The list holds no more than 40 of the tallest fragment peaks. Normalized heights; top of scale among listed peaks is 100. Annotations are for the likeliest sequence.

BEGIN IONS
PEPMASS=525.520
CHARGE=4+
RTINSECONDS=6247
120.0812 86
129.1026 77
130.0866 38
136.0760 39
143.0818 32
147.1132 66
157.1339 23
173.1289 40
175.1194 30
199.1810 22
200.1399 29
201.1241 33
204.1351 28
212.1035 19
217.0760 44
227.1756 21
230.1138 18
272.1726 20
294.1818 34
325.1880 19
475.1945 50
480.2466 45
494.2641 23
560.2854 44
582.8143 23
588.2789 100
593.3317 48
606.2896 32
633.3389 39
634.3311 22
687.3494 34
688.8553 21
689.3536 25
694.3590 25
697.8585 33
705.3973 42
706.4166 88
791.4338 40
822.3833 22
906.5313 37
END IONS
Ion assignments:
* 147.1132 = y1
* 294.1818 = y2
* 582.8143 = y9^2
* 633.3389 = y10^2
* 697.8585 = y11^2
* 129.1026 = y1-H2O
* 130.0866 = y1-NH3
* 688.8553 = y11-H2O^2
* 689.3536 = y11-NH3^2
* 120.0812 = immonium F
* 136.0760 = immonium Y
Leading candidate: (ac)-ETYGLVETFNLRPNEFK, probable
Mods: acetylation on the N-terminus
Calculated mass: 2098.0371 Da
Cleavages seen: 5 of 16
Protein: ATP synthase mitochondrial F1 complex assembly factor 1 (ATPAF1, Q5TC12)
Residues: 286-302
Protein's organism: Homo sapiens
Precursor neutral mass: 2098.051 Da
Stretches of unproven order: E1-V6, F9-E15

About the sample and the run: The sample was taken from Homo sapiens. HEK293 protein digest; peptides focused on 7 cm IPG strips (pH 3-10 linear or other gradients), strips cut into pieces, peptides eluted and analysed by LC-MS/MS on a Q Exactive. Sample details: run type: fraction series; strain: HEK293; material: cells; dose: 250 µg peptide; fraction: 05. Protease: trypsin. The fragments were produced by HCD.